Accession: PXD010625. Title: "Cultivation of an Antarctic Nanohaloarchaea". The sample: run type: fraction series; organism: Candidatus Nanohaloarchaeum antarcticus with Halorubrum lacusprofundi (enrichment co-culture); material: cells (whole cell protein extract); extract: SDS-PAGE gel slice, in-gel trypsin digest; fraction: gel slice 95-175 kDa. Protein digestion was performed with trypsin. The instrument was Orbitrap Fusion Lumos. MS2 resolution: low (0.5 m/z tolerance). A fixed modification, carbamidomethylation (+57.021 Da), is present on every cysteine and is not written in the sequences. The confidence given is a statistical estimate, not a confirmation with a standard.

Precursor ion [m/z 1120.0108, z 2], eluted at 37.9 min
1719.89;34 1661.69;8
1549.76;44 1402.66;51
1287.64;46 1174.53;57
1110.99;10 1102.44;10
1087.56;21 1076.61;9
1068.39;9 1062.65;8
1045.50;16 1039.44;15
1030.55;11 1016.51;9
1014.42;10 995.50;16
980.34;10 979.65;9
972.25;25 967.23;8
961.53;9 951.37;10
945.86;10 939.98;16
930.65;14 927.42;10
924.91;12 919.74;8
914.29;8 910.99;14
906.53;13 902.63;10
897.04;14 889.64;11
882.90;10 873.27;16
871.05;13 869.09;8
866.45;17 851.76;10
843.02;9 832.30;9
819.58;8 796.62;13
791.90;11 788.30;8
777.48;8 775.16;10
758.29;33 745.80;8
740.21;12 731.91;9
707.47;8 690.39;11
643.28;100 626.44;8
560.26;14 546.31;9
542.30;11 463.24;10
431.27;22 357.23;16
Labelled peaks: y4 at 431.27 | y5 at 546.31 | y6 at 643.28 | y7 at 758.29 | y8 at 873.27 | y10 at 1087.56 | y11 at 1174.53 | y12 at 1287.64 | y13 at 1402.66 | y14 at 1549.76 | y16 at 1719.89 | b3 at 357.23 | b6 at 690.39 | b5-NH3 at 560.26 | precursor-H2O++ at 1110.99
Matches:
* LNEYGLFDISDVDDPDAGQR | very strong
Modified residues: none
Calculated monoisotopic mass: 2238.0077 Da
Mass error: -0.3 ppm
Explained intensity: 47%
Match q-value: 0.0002